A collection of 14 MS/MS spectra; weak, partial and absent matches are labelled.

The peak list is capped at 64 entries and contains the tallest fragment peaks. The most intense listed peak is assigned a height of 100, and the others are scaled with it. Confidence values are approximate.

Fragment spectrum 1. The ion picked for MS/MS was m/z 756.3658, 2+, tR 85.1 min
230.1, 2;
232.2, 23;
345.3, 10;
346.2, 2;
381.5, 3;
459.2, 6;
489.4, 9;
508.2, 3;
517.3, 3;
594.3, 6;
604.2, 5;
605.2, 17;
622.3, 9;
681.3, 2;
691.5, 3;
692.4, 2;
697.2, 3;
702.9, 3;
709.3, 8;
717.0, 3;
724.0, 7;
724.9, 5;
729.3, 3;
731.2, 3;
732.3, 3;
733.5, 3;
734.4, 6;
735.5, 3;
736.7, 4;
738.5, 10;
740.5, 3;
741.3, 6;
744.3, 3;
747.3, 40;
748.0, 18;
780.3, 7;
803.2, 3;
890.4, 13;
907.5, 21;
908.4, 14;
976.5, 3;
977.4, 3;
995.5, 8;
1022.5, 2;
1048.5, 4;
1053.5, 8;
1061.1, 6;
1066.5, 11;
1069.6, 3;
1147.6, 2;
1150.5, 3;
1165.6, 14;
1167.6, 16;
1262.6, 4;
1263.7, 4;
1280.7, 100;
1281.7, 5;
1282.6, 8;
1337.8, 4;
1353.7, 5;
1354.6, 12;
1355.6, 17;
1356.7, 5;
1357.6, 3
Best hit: (tmt)-DNYSAQSAVDGR [confident, 99%]
Modified residues: a TMT 6/10/11-plex tag on the N-terminus
Protein match: Rho-related GTP-binding protein RhoG (Rhog, Q32PX6)
Taxon: Rattus norvegicus
Measured neutral mass: 1510.717 Da
Cleavage: one end was not made by the enzyme
Order not fixed by the main ion series: Q6-S7, G11-R12
Identified fragments: 1280.7 (b10), 747.3 (precursor-H2O++), 232.2 (y2), 605.2 (b3-NH3), 1167.6 (y11), 1165.6 (b9), 890.4 (y9), 1066.5 (b8), 345.3 (b1), 622.3 (b3), 995.5 (b7), 709.3 (b4), 1053.5 (y10), 780.3 (b5), 459.2 (b2), 594.3 (a3), 1281.7 (b10 iso1), 1263.7 (b10-NH3), 1048.5 (b8-H2O), 1262.6 (b10-H2O), 977.4 (b7-H2O), 517.3 (y5), 691.5 (b4-H2O), 732.3 (y7), 1150.5 (y11-NH3), 1147.6 (b9-H2O), 681.3 (a4)

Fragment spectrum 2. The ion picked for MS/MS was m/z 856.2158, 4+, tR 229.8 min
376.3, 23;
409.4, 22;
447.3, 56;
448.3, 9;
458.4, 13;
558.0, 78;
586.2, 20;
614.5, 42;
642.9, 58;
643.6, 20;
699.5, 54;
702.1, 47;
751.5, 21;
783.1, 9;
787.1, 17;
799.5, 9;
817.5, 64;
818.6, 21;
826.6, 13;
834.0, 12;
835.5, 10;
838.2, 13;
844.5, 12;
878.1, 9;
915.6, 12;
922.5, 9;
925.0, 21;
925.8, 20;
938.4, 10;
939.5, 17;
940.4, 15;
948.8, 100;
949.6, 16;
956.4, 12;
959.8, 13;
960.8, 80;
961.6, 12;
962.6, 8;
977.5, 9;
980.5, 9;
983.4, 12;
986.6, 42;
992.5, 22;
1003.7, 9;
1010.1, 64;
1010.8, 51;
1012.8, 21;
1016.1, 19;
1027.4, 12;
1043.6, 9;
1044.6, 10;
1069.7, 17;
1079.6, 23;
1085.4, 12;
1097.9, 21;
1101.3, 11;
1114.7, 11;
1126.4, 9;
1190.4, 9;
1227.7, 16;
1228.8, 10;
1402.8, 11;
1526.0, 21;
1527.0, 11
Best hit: (tmt)-GC(cam)VQQLQAIGLQPLLAVPTEEEPDSAAK(tmt) with an M+1 precursor [fairly confident, 90%]
Modified residues: a TMT 6/10/11-plex tag on the N-terminus, carbamidomethylation on C2 and a TMT 6/10/11-plex tag on K28
Protein match: Hydroxyproline dehydrogenase (Prodh2, Q2V057)
Taxon: Rattus norvegicus
Measured neutral mass: 3420.834 Da (M+1 peak)
Order not fixed by the main ion series: G1-L6, P13-L15, P18-E22, P23-A26
Identified fragments: 948.8 (y16++), 960.8 (b16++), 558.0 (b8++), 1010.1 (b17++), 817.5 (y6), 642.9 (b10++), 447.3 (y2), 699.5 (b11++), 702.1 (y11++), 614.5 (b9++), 376.3 (y1), 409.4 (y6++), 925.0 (b15++), 1012.8 (y17++), 1097.9 (y19++), 751.5 (y12++), 818.6 (y6 iso1), 1526.0 (b12), 787.1 (y13++), 1227.7 (b9), 915.6 (b6), 1114.7 (b8), 1402.8 (y11), 1527.0 (b12 iso1), 1228.8 (b9 iso1), 448.3 (y2 iso1), 1003.7 (y17-H2O++), 1043.6 (b7), 799.5 (y6-H2O)

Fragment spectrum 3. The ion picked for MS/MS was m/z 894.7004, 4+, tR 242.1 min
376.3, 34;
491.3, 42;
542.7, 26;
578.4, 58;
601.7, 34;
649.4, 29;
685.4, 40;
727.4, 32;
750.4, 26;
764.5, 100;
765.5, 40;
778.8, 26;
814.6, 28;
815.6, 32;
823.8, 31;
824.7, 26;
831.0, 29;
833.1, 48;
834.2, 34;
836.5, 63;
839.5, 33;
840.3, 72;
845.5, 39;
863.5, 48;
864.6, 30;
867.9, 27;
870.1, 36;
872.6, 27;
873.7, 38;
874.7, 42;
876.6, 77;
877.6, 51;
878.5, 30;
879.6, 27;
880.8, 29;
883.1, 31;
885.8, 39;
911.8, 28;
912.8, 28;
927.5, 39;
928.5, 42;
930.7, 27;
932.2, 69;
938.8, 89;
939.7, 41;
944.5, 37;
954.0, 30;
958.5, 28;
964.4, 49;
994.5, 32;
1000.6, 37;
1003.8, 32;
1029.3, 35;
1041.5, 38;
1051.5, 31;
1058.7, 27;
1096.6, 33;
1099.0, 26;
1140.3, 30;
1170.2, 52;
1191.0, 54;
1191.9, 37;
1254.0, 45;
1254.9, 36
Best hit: (tmt)-VLDVAC(cam)GTGVDSIM(ox)LVEEGFSVTSVDASDK(tmt) with an M+1 precursor [fairly confident, 90%]
Modified residues: a TMT 6/10/11-plex tag on the N-terminus, carbamidomethylation on C6, oxidation on M14 and a TMT 6/10/11-plex tag on K30
Protein match: Glycine N-methyltransferase (Gnmt, P13255)
Taxon: Rattus norvegicus
Measured neutral mass: 3574.772 Da (M+1 peak)
Order not fixed by the main ion series: V1-A5, C6-G7, T8-V16, E17-V22, T23-S24
Identified fragments: 764.5 (y5), 938.8 (b16++), 578.4 (y3), 863.5 (y6), 491.3 (y2), 765.5 (y5 iso1), 944.5 (b7), 376.3 (y1), 727.4 (b5), 1051.5 (y8), 864.6 (y6 iso1), 649.4 (y4), 1058.7 (b18-H2O++)

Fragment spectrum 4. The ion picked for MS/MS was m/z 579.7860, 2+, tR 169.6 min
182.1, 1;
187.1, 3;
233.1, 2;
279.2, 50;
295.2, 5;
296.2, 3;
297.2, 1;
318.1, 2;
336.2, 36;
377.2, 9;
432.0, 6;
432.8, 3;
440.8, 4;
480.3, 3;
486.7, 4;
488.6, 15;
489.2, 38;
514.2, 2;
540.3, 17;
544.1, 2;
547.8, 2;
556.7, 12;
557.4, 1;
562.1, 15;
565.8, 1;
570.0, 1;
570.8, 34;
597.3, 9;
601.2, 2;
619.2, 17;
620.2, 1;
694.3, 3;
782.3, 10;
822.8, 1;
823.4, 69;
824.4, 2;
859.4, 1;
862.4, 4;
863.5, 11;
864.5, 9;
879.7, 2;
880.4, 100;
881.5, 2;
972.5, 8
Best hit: (tmt)-FYGPEGPY [confident, 99%]
Modified residues: a TMT 6/10/11-plex tag on the N-terminus
Measured neutral mass: 1157.557 Da
Cleavage: one end was not made by the enzyme
Order not fixed by the main ion series: none
Identified fragments: 880.4 (b6), 823.4 (b5), 279.2 (y2), 336.2 (y3), 570.8 (precursor-H2O++), 619.2 (y6), 540.3 (b2), 562.1 (y5), 782.3 (y7), 597.3 (b3), 377.2 (b1), 862.4 (b6-H2O), 694.3 (b4), 318.1 (y3-H2O), 881.5 (b6 iso1), 824.4 (b5 iso1), 601.2 (y6-H2O), 620.2 (y6 iso1), 182.1 (y1)

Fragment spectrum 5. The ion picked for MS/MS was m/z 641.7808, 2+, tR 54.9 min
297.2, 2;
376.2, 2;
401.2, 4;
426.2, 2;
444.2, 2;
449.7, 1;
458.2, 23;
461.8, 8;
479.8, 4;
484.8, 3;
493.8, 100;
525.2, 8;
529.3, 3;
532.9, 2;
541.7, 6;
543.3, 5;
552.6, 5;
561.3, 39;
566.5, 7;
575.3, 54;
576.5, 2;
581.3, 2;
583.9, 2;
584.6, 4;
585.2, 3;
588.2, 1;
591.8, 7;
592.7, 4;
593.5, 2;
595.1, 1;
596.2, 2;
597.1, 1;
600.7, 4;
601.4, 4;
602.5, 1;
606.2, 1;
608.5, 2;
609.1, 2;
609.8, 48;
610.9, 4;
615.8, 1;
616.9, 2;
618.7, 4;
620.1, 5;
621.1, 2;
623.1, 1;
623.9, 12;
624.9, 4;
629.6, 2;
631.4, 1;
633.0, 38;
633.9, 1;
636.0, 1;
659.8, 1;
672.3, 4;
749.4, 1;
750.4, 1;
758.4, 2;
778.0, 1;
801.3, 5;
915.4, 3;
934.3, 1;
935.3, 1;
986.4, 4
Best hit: (tmt)-GTHM(ox)ENAYD [confident, 98%]
Modified residues: a TMT 6/10/11-plex tag on the N-terminus and oxidation on M4
Protein match: Hydroxymethylglutaryl-CoA synthase, mitochondrial (Hmgcs2, P22791)
Taxon: Rattus norvegicus
Measured neutral mass: 1281.547 Da
Cleavage: one end was not made by the enzyme
Order not fixed by the main ion series: G1-H3
Identified fragments: 493.8 (b7++), 575.3 (b8++), 633.0 (precursor-H2O++), 458.2 (b6++), 525.2 (b3), 801.3 (b5), 986.4 (b7), 672.3 (b4), 915.4 (b6), 297.2 (y2), 758.4 (y6)

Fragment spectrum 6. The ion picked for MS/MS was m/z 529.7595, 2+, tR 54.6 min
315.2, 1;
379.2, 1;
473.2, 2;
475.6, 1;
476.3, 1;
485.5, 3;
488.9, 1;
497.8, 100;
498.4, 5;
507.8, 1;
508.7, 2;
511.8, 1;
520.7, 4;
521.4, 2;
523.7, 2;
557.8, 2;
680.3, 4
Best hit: (tmt)-YTGEM(ox)GR [tentative, 55%]; something unlisted [tentative, 45%]
Measured neutral mass: 1057.504 Da
Identified fragments: 520.7 (precursor-H2O++), 680.3 (b4)

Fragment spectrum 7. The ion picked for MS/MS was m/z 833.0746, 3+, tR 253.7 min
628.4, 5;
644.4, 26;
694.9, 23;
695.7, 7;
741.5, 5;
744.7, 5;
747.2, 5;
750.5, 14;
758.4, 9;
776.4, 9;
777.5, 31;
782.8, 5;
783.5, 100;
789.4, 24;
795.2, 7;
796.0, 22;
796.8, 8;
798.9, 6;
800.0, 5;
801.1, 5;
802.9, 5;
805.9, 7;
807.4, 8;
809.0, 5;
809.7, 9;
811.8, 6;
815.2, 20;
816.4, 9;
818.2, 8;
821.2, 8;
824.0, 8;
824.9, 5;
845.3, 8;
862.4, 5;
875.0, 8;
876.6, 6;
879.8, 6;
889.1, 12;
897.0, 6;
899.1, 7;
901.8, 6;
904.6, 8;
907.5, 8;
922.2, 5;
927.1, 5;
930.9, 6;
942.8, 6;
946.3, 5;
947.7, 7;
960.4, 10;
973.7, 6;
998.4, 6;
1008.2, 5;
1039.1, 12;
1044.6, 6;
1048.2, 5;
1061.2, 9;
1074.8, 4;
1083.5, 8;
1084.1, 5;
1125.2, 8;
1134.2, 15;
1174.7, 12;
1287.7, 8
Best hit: (tmt)-VLWLGDC(cam)DVTDSGC(cam)SSLATVL [fairly confident, 90%]
Modified residues: a TMT 6/10/11-plex tag on the N-terminus, carbamidomethylation on C7 and carbamidomethylation on C14
Protein match: Ribonuclease inhibitor (Rnh1, P29315)
Taxon: Rattus norvegicus
Measured neutral mass: 2496.202 Da
Cleavage: one end was not made by the enzyme
Order not fixed by the main ion series: V1-W3, G5-V9, D11-S12, G13-C14, S15-T19, V20-L21
Identified fragments: 694.9 (b10++), 796.0 (b12++), 1134.2 (b19++), 1174.7 (b20-H2O++), 1039.1 (b17-H2O++), 904.6 (b14++), 1287.7 (b9), 1125.2 (b19-H2O++), 907.5 (y9), 741.5 (b4), 628.4 (b3)

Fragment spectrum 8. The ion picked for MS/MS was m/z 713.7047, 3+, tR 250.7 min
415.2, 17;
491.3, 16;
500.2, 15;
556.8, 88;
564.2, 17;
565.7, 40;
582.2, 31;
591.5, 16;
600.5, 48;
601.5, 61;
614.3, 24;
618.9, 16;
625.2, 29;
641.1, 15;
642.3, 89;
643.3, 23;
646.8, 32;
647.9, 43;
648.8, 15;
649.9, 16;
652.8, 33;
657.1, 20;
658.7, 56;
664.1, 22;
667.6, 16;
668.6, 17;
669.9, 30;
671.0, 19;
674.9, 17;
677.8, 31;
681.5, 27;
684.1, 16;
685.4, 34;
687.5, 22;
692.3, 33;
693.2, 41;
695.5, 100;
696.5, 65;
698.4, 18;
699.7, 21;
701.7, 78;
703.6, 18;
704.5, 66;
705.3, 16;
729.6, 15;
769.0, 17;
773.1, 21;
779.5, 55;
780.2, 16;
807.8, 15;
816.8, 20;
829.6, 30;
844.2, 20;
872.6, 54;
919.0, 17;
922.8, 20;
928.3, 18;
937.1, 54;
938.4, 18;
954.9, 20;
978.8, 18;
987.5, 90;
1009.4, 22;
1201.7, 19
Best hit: (tmt)-ASGASILSTLANLEGEETF [tentative, 60%]; something unlisted [tentative, 40%]
Measured neutral mass: 2138.092 Da
Identified fragments: 987.5 (b18++), 556.8 (b10-H2O++), 601.5 (b11++), 658.7 (b12++), 779.5 (b14++), 872.6 (b16++), 937.1 (b17++), 565.7 (b10++), 582.2 (y5), 829.6 (b7), 1009.4 (y9), 1201.7 (b11), 698.4 (b6-H2O), 938.4 (y8), 564.2 (y5-H2O)

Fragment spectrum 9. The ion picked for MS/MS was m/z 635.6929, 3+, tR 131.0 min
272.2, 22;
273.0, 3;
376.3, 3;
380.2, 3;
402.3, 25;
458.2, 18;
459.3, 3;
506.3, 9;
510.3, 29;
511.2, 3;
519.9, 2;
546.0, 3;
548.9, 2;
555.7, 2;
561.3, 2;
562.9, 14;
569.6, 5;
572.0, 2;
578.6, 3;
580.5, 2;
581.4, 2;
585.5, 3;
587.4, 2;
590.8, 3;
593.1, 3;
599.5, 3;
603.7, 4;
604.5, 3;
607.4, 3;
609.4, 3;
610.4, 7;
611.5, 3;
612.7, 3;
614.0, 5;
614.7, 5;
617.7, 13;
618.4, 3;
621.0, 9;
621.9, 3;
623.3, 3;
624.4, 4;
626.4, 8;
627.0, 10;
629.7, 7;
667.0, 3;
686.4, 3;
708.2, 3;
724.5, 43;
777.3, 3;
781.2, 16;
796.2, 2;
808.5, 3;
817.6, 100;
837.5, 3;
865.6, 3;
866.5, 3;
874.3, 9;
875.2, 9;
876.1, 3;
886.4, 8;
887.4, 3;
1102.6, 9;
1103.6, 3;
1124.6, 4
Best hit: (tmt)-K(tmt)TDTDAELDLIGR [confident, 99%]
Modified residues: a TMT 6/10/11-plex tag on the N-terminus and a TMT 6/10/11-plex tag on K1
Protein match: C-1-tetrahydrofolate synthase, cytoplasmic (Mthfd1, A0A8I5ZJK8)
Taxon: Rattus norvegicus
Measured neutral mass: 1904.057 Da
Cleavage: one end was not made by the enzyme
Order not fixed by the main ion series: T4-D5, G12-R13
Identified fragments: 724.5 (b9++), 510.3 (b5++), 402.3 (b3++), 458.2 (y4), 781.2 (b10++), 1102.6 (y10), 886.4 (y8), 610.4 (b7++), 686.4 (y6), 667.0 (b8++), 1103.6 (y10 iso1), 609.4 (y11++), 837.5 (b11++), 459.3 (y4 iso1), 546.0 (b6++), 587.4 (b1)

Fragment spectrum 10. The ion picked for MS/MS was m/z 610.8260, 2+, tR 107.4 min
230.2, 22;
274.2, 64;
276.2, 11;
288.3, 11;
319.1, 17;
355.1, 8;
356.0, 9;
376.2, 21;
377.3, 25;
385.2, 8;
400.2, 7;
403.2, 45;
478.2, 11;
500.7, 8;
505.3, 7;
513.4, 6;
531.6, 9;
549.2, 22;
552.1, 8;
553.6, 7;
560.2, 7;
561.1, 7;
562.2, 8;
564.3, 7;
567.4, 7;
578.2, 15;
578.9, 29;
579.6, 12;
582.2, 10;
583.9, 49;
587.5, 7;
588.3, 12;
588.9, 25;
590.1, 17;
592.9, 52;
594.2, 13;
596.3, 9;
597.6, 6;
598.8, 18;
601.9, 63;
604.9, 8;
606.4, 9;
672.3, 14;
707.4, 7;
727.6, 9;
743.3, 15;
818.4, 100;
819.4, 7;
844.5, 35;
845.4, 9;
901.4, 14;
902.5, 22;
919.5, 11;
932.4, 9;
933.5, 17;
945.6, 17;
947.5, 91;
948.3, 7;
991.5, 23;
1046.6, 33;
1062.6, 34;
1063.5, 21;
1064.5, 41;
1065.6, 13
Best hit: (tmt)-FTAGPDEVR [confident, 99%]
Modified residues: a TMT 6/10/11-plex tag on the N-terminus
Protein match: Obg-like ATPase 1 (Ola1, A0JPJ7)
Taxon: Rattus norvegicus
Measured neutral mass: 1219.637 Da
Cleavage: one end was not made by the enzyme
Order not fixed by the main ion series: P5-D6
Identified fragments: 818.4 (b6), 947.5 (b7), 274.2 (y2), 601.9 (precursor-H2O++), 403.2 (y3), 844.5 (y8), 1046.6 (b8), 377.3 (b1), 743.3 (y7), 672.3 (y6), 588.3 (b4-H2O), 478.2 (b2), 919.5 (a7), 606.4 (b4), 845.4 (y8 iso1), 385.2 (y3-H2O), 819.4 (b6 iso1), 948.3 (b7 iso1)

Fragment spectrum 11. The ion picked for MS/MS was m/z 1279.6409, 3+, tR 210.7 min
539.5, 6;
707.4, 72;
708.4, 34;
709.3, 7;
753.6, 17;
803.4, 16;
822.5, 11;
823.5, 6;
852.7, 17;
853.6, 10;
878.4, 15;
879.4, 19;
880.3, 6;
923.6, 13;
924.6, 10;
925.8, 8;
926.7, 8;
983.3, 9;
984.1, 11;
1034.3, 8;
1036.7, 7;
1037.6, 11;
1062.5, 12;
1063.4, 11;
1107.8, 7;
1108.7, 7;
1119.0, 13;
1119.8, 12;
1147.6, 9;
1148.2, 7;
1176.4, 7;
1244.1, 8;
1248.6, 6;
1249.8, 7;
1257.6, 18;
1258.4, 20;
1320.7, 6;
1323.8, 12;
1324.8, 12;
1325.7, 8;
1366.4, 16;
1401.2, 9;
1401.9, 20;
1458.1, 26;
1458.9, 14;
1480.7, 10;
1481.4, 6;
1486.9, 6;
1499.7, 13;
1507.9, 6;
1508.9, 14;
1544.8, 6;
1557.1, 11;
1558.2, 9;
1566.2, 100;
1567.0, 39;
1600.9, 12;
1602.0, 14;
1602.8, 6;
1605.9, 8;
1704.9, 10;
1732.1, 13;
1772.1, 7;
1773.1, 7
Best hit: unidentified
Measured neutral mass: 3835.901 Da

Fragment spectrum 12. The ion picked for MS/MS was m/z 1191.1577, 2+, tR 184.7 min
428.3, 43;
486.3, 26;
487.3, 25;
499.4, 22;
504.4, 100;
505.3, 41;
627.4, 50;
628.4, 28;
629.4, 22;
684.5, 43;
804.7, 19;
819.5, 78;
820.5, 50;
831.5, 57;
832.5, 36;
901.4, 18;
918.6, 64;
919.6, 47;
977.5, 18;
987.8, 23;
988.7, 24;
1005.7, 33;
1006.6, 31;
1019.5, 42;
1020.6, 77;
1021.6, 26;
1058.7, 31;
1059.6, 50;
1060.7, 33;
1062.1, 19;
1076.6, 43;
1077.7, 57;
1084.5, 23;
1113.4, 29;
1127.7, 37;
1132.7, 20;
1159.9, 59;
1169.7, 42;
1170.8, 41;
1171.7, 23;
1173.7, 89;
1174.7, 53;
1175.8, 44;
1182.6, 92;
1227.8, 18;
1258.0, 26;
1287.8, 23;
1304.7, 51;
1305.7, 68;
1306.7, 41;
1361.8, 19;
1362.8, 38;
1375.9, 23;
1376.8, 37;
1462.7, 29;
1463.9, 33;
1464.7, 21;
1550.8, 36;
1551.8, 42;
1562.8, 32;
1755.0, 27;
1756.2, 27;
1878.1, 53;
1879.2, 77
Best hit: (tmt)-VVAQGFSSAN(deam)GITVSLDQK(tmt) with an M+1 precursor [fairly confident, 90%]
Modified residues: a TMT 6/10/11-plex tag on the N-terminus, deamidation on N10 and a TMT 6/10/11-plex tag on K19
Protein match: Serum paraoxonase/lactonase 3 (Pon3, Q68FP2)
Taxon: Rattus norvegicus
Measured neutral mass: 2380.301 Da (M+1 peak)
Order not fixed by the main ion series: V1-V2, N10-G11, T13-V14, S15-D17, Q18-K19
Identified fragments: 504.4 (y2), 819.5 (y5), 918.6 (y6 or b7), 831.5 (b6), 1304.7 (y10), 627.4 (b4), 1059.6 (b9-NH3), 820.5 (y5 iso1), 684.5 (b5), 1076.6 (b9), 428.3 (b2), 1019.5 (y7), 505.3 (y2 iso1), 832.5 (b6 iso1), 1005.7 (b8), 1060.7 (b9-NH3 iso1), 1462.7 (y12 or b13), 486.3 (y2-H2O), 1375.9 (y11), 499.4 (b3), 1132.7 (y8), 1361.8 (b12), 977.5 (a8 or y17++), 901.4 (b7-NH3)

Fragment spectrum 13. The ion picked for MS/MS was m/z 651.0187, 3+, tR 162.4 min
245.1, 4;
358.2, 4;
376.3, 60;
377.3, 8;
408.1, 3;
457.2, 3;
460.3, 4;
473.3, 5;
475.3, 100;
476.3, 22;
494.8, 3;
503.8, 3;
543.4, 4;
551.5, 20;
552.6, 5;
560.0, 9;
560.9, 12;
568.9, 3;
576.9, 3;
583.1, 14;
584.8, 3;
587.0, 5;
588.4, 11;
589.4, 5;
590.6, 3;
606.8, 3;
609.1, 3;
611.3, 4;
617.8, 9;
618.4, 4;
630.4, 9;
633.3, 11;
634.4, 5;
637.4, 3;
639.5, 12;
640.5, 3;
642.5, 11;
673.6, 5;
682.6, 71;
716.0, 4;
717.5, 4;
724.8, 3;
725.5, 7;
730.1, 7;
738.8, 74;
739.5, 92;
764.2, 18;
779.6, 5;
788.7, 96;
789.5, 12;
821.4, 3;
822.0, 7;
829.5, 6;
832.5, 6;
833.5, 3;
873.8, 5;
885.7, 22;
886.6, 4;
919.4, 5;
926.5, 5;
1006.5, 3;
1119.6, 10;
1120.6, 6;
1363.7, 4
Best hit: (tmt)-ALENN(deam)M(ox)SLDEIVK(tmt) [tentative, 50%]; (tmt)-ALEN(deam)NM(ox)SLDEIVK(tmt) [tentative, 45%]
Too few site-determining ions to place the modification firmly.
Protein match: Carbamoyl-phosphate synthase [ammonia], mitochondrial (Cps1, P07756)
Taxon: Rattus norvegicus
Measured neutral mass: 1950.034 Da
Identified fragments under the best match: 475.3 (y2), 788.7 (b12++), 738.8 (b11++), 682.6 (b10++), 376.3 (y1), 476.3 (y2 iso1), 551.5 (b8-H2O++), 588.4 (y3), 1119.6 (b8), 560.0 (b8++), 617.8 (b9++), 377.3 (y1 iso1), 832.5 (y5), 1120.6 (b8 iso1), 919.4 (b6), 589.4 (y3 iso1), 473.3 (y6++), 1363.7 (b10), 717.5 (y4), 543.4 (b3), 358.2 (y1-H2O), 460.3 (b6++), 1006.5 (b7), 494.8 (b7-H2O++), 457.2 (y2-H2O), 503.8 (b7++), 833.5 (y5 iso1)

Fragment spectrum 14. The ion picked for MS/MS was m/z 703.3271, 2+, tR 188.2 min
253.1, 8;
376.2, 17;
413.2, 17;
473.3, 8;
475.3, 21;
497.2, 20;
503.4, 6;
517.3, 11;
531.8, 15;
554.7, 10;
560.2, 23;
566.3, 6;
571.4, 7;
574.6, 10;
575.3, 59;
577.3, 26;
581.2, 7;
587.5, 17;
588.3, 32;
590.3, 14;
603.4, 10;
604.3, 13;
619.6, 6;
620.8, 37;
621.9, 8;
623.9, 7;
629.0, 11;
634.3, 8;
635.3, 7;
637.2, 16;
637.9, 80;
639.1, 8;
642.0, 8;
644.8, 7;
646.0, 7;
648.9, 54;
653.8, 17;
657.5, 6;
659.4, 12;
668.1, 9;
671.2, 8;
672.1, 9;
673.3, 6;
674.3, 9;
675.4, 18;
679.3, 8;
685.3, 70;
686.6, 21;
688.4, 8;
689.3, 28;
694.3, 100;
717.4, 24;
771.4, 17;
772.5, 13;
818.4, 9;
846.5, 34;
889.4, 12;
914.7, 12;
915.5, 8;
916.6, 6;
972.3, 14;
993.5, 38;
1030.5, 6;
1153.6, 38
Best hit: (tmt)-TSVAEEFC(cam)SF [confident, 99%]
Modified residues: a TMT 6/10/11-plex tag on the N-terminus and carbamidomethylation on C8
Measured neutral mass: 1404.640 Da
Cleavage: one end was not made by the enzyme
Order not fixed by the main ion series: T1-V3, S9-F10
Identified fragments: 694.3 (precursor-H2O++), 993.5 (b7), 1153.6 (b8), 846.5 (b6), 588.3 (b4), 689.3 (y5), 717.4 (b5), 560.2 (y4), 413.2 (y3), 889.4 (y7), 517.3 (b3), 818.4 (y6), 253.1 (y2), 671.2 (y5-H2O), 571.4 (b4-NH3)

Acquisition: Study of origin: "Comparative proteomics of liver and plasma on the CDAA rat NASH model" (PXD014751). In terms of species, the sample is from Rattus norvegicus. Sample conditions: strain: Han Wistar (RjHan:WI); time: 12 weeks on diet; diet: CDAA and CSAA animals mixed in one TMT plex. Enzyme used for proteolysis: trypsin. The measurements used Orbitrap Fusion Lumos as the mass spectrometer and CID for fragmentation. Fragments were measured at unit resolution, so match them within 0.5 m/z.